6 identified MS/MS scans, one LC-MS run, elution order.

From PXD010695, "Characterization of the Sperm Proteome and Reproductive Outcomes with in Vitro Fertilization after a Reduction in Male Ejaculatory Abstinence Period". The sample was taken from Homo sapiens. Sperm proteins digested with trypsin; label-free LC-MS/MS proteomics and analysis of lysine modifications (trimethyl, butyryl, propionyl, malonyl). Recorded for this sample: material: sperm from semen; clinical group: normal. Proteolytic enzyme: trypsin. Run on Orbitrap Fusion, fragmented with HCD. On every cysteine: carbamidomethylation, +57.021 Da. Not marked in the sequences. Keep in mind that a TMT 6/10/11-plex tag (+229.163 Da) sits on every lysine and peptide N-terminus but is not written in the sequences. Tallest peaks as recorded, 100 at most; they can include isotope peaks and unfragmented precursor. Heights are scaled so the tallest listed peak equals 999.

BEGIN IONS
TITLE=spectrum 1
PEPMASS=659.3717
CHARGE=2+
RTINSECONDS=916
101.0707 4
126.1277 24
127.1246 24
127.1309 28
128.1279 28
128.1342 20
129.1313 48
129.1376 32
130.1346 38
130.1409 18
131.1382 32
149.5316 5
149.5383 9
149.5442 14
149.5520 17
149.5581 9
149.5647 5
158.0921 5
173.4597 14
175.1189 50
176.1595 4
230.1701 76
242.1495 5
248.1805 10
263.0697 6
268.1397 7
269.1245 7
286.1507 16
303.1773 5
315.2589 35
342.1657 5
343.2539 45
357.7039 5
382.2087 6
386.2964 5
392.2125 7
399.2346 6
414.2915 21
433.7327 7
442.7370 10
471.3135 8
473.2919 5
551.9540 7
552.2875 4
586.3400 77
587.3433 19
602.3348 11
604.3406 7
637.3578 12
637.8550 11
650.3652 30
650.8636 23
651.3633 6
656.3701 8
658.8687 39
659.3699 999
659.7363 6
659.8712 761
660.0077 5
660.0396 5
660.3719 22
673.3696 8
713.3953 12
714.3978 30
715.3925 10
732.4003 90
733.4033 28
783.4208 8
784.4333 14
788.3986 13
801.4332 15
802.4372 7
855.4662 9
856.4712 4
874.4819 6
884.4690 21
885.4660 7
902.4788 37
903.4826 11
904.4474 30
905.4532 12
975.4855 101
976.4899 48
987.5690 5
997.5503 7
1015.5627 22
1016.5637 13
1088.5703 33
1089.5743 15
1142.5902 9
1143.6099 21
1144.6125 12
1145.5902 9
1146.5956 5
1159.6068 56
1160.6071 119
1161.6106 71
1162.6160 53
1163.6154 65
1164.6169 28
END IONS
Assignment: IAGDQSTLQR, probability 0.99
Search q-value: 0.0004 | Protein match: Acid sphingomyelinase-like phosphodiesterase 3b (SMPDL3B, Q92485)
Fragment ions:
- precursor(2+), 659.37
- precursor(2+) M+1, 659.87
- y9, 975.49
- y6, 732.40
- b4, 586.34
- cleaved tag, 230.17
- y1, 175.12
- y9 M+1, 976.49
- reporter ion, 129.13
- b1, 343.25
- reporter ion, 130.13
- b7, 902.48
- a1, 315.26
- reporter ion, 131.14
- reporter ion, 129.14
- b5, 714.40
- precursor-H2O(2+), 650.37
- y8, 904.45
- y6 M+1, 733.40
- reporter ion, 128.13
- reporter ion, 127.13
- reporter ion, 126.13
- reporter ion, 127.12
- precursor-H2O(2+) M+1, 650.86
- precursor(2+) M+2, 660.37
- b8, 1015.56
- b2, 414.29
- b7-H2O, 884.47
- reporter ion, 128.13
- b4 M+1, 587.34
- reporter ion, 130.14
- y2-NH3, 286.15
- b6, 801.43
- b8 M+1, 1016.56
- y8 M+1, 905.45
- b7 M+1, 903.48
- b6-H2O, 783.42
- b3, 471.31
- b6 M+1, 802.44
- y5, 604.34
- b8-H2O, 997.55
- b7-H2O M+1, 885.47
- a7, 874.48
- y3-NH3, 399.23
- precursor-H2O(2+) M+2, 651.36
- a8, 987.57
- y2, 303.18
- y1-NH3, 158.09
- a2, 386.30
- int. LQ, 242.15
- imm(Q), 101.07
Likely also present: TAAEADM[+15.9949]DAAAGPPVSTR (3+), giving b3 473.29, b4 602.33, y6 656.37, b5 673.37, y7 713.40, y8 784.43, b6 788.40, y9 855.47

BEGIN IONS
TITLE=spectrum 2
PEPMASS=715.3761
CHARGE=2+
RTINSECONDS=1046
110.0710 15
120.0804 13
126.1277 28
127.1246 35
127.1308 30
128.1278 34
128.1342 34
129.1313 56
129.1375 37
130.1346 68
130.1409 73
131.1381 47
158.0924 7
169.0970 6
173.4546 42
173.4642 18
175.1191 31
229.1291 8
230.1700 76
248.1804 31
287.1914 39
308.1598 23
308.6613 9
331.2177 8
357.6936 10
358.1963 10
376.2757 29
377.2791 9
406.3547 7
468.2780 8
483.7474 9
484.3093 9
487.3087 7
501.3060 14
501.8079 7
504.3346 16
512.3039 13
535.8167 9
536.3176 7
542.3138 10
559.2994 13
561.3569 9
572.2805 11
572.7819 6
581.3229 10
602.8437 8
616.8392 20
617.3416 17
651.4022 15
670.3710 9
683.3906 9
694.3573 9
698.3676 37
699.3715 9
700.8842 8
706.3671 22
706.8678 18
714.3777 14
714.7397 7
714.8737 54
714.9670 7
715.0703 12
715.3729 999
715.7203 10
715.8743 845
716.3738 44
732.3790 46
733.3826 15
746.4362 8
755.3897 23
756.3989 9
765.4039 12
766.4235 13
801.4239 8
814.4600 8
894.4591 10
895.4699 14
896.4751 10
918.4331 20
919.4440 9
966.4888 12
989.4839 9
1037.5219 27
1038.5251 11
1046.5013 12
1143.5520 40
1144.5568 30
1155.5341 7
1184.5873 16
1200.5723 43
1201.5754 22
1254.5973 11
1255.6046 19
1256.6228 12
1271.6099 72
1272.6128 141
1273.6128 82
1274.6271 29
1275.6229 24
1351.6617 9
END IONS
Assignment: GPGAGEGPGGAFAR, probability 0.99
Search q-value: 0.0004
Fragment ions:
- precursor(2+), 715.37
- precursor(2+) M+1, 715.87
- cleaved tag, 230.17
- reporter ion, 130.14
- reporter ion, 130.13
- reporter ion, 129.13
- reporter ion, 131.14
- y8, 732.38
- precursor(2+) M+2, 716.37
- y13, 1143.55
- b1, 287.19
- reporter ion, 129.14
- b6, 698.37
- reporter ion, 127.12
- reporter ion, 128.13
- reporter ion, 128.13
- y1, 175.12
- y13 M+1, 1144.56
- reporter ion, 127.13
- reporter ion, 126.13
- b11, 1037.52
- b7, 755.39
- precursor-H2O(2+), 706.37
- precursor-H2O(2+) M+1, 706.87
- b12, 1184.59
- y8 M+1, 733.38
- imm(F), 120.08
- b4, 512.30
- y12, 1046.50
- b10, 966.49
- y13(2+), 572.28
- b11 M+1, 1038.53
- b6 M+1, 699.37
- a4, 484.31
- b7 M+1, 756.40
- a6, 670.37
- y11, 989.48
- y2-NH3, 229.13
- y1-NH3, 158.09
- y13(2+) M+1, 572.78

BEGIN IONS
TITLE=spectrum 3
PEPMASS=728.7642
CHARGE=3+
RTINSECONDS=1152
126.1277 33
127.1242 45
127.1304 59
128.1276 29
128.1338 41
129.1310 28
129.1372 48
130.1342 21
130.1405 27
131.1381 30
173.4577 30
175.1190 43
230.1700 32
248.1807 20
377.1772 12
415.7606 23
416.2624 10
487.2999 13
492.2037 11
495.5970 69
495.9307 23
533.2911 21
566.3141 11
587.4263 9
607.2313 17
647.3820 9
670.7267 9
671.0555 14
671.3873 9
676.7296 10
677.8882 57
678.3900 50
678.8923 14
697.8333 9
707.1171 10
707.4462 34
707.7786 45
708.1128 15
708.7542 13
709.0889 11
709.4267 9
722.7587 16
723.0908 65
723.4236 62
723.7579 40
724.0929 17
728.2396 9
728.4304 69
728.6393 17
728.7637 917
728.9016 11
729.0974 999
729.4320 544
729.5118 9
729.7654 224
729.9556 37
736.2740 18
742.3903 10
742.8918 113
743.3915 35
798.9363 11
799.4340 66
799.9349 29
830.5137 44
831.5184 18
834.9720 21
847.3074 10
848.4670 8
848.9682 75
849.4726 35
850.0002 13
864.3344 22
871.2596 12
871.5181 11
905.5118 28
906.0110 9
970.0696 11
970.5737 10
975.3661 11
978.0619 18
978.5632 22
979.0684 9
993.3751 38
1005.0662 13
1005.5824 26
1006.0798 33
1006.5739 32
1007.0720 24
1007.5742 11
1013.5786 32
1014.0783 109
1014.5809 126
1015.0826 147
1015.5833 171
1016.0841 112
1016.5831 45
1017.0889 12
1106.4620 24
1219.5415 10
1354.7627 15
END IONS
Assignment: KQDAFYKEQLAR, probability 0.99
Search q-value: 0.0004 | Protein match: MICOS complex subunit MIC19 (CHCHD3, Q9NX63)
Fragment ions:
- precursor(3+) M+1, 729.10
- precursor(3+), 728.76
- precursor(3+) M+2, 729.43
- precursor(3+) M+3, 729.77
- y11(2+), 799.43
- precursor-NH3(3+), 723.09
- precursor-NH3(3+) M+1, 723.42
- reporter ion, 127.13
- y9(2+), 677.89
- y9(2+) M+1, 678.39
- reporter ion, 129.14
- reporter ion, 127.12
- b3, 830.51
- y1, 175.12
- reporter ion, 128.13
- precursor-NH3(3+) M+2, 723.76
- reporter ion, 126.13
- b11(2+) M+1, 1006.08
- cleaved tag, 230.17
- b11(2+) M+2, 1006.57
- reporter ion, 131.14
- y11(2+) M+1, 799.93
- reporter ion, 128.13
- reporter ion, 129.13
- reporter ion, 130.14
- b11(2+), 1005.58
- b11(2+) M+3, 1007.07
- b3(2+), 415.76
- reporter ion, 130.13
- y11(3+), 533.29
- b3 M+1, 831.52
- precursor-NH3(3+) M+3, 724.09
- precursor-H2O(3+), 722.76
- y9, 1354.76
- y9(2+) M+2, 678.89
- y4, 487.30
- b10(2+), 970.07
- b3(2+) M+1, 416.26
- b10(2+) M+1, 970.57
- b1, 587.43

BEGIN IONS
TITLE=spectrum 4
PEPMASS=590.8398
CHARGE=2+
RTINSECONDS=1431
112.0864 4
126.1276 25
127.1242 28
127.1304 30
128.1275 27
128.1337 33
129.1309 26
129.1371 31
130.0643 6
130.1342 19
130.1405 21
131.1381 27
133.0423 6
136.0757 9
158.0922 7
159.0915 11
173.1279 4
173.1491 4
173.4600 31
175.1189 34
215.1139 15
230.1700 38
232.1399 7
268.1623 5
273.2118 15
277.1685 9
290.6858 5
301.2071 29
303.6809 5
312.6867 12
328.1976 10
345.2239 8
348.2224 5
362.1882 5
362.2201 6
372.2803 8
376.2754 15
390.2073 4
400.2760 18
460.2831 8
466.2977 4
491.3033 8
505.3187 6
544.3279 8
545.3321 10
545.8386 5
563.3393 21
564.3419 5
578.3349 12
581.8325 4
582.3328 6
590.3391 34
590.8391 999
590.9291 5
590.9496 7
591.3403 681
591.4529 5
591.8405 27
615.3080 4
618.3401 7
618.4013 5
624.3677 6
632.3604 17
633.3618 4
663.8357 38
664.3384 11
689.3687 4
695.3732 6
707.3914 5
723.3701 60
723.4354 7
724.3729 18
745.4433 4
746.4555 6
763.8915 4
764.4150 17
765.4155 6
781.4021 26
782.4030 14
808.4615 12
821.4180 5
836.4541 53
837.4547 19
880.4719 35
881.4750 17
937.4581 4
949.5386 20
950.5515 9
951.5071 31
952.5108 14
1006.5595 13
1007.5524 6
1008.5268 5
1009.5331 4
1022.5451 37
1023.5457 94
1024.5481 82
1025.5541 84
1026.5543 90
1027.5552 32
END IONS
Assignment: AVYCIIGR, probability 0.99
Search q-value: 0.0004 | Protein match: Nuclear pore complex protein Nup93 (NUP93, Q8N1F7)
Fragment ions:
- precursor(2+), 590.84
- precursor(2+) M+1, 591.34
- b4, 723.37
- b5, 836.45
- cleaved tag, 230.17
- y7, 880.47
- y1, 175.12
- reporter ion, 128.13
- reporter ion, 129.14
- reporter ion, 127.13
- b1, 301.21
- reporter ion, 127.12
- precursor(2+) M+2, 591.84
- reporter ion, 128.13
- reporter ion, 131.14
- reporter ion, 129.13
- y6, 781.40
- reporter ion, 126.13
- b3, 563.34
- reporter ion, 130.14
- b6, 949.54
- reporter ion, 130.13
- b5 M+1, 837.45
- b4 M+1, 724.37
- b2, 400.28
- y7 M+1, 881.48
- y2-NH3, 215.11
- a1, 273.21
- y6 M+1, 782.40
- b7, 1006.56
- a5, 808.46
- y3-NH3, 328.20
- b3-H2O, 545.33
- imm(Y), 136.08
- a2, 372.28
- y3, 345.22
- y1-NH3, 158.09
- y5, 618.34
- y2, 232.14
- imm(C(cam)), 133.04
- a4, 695.37
- b3 M+1, 564.34
- imm(R-NH3), 112.09
- precursor-H2O(2+), 581.83

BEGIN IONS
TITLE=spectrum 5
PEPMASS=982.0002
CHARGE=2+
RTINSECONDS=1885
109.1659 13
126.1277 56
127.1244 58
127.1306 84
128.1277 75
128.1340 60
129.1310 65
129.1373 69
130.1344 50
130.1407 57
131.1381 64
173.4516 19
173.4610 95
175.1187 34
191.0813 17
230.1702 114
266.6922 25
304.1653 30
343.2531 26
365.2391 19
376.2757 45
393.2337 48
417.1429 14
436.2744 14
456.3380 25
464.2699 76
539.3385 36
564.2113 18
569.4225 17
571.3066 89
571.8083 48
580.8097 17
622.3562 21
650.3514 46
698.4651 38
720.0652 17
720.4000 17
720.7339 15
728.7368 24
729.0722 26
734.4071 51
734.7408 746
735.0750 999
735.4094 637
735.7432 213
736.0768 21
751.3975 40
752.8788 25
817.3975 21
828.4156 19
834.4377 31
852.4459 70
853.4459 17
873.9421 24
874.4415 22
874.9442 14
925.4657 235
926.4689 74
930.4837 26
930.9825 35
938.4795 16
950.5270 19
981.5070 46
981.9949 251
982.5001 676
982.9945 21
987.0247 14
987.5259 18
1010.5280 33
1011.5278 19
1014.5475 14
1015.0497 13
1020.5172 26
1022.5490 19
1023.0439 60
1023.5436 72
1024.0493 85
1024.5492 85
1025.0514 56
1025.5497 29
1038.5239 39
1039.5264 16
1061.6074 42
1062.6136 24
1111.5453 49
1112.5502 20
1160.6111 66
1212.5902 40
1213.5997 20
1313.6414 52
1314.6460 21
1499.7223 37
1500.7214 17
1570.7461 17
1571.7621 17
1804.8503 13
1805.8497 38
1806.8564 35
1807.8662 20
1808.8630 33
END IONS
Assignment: YAWTTWPCEYK, probability 0.99
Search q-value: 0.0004 | Protein match: Sialate O-acetylesterase (SIAE, Q9HAT2)
Fragment ions:
- precursor(2+), 981.99
- y5, 925.47
- cleaved tag, 230.17
- reporter ion, 127.13
- b2, 464.27
- reporter ion, 128.13
- y5 M+1, 926.47
- b5, 852.45
- reporter ion, 129.14
- reporter ion, 129.13
- reporter ion, 131.14
- reporter ion, 128.13
- reporter ion, 127.12
- reporter ion, 130.14
- reporter ion, 126.13
- y8, 1313.64
- reporter ion, 130.13
- y6, 1111.55
- b1, 393.23
- b3, 650.35
- y1, 376.28
- b4, 751.40
- y7, 1212.59
- b6, 1038.52
- y9, 1499.72
- y2, 539.34
- a6, 1010.53
- b5-H2O, 834.44
- b6-H2O, 1020.52
- a3, 622.36
- y8 M+1, 1314.65
- y6 M+1, 1112.55
- y7 M+1, 1213.60
- a6 M+1, 1011.53
- a1, 365.24
- y4, 828.42
- y9 M+1, 1500.72
- y10, 1570.75
- y10 M+1, 1571.76
- b5 M+1, 853.45
- b6 M+1, 1039.53
- a2, 436.27

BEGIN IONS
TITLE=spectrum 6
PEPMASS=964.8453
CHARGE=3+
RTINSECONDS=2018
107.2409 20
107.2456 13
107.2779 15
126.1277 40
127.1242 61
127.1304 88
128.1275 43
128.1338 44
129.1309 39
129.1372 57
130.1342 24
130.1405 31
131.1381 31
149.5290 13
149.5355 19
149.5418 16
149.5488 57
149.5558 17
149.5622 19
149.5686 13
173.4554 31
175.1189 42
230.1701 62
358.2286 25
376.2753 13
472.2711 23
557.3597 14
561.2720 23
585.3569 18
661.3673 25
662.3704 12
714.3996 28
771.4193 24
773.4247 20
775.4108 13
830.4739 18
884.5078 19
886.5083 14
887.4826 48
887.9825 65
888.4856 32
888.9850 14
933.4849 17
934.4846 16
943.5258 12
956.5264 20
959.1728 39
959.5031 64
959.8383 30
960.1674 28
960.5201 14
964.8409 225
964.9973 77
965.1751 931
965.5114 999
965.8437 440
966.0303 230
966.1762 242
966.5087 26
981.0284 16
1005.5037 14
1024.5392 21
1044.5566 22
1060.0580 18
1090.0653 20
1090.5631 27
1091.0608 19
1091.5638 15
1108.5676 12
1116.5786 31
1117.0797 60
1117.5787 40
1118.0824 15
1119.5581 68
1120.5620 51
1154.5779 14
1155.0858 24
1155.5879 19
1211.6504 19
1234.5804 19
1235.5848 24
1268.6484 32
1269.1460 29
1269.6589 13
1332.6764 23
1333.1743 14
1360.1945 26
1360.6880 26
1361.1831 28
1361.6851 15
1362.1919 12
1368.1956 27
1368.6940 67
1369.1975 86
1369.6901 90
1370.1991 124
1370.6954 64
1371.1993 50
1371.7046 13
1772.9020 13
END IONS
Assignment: QNIEGISQAMKDWSANPLFER, probability 0.99
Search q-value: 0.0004 | Protein match: Dynein axonemal heavy chain 17 (DNAH17, Q9UFH2)
Fragment ions:
- precursor(3+), 964.84
- reporter ion, 127.13
- y9, 1119.56
- b12(2+) M+1, 887.98
- precursor-NH3(3+) M+1, 959.50
- cleaved tag, 230.17
- reporter ion, 127.12
- b16(2+) M+1, 1117.08
- reporter ion, 129.14
- y9 M+1, 1120.56
- b12(2+), 887.48
- reporter ion, 128.13
- reporter ion, 128.13
- y1, 175.12
- b16(2+) M+2, 1117.58
- reporter ion, 126.13
- precursor-NH3(3+), 959.17
- reporter ion, 129.13
- b12(2+) M+2, 888.49
- reporter ion, 131.14
- b16(2+), 1116.58
- reporter ion, 130.14
- precursor-NH3(3+) M+2, 959.84
- precursor-NH3(3+) M+3, 960.17
- b4, 714.40
- y17(2+) M+1, 1090.56
- y5, 661.37
- b1, 358.23
- b5, 771.42
- y10 M+1, 1235.58
- reporter ion, 130.13
- y18(2+) M+1, 1155.09
- b2, 472.27
- y17(2+), 1090.07
- y10, 1234.58
- y17(2+) M+2, 1091.06
- y18(2+) M+2, 1155.59
- b6, 884.51
- b3, 585.36
- y8, 933.48
- y8 M+1, 934.48
- b16(2+) M+3, 1118.08
- y17(2+) M+3, 1091.56
- y18(2+), 1154.58
- a3, 557.36
- b12(2+) M+3, 888.99
- y6, 775.41
- y5 M+1, 662.37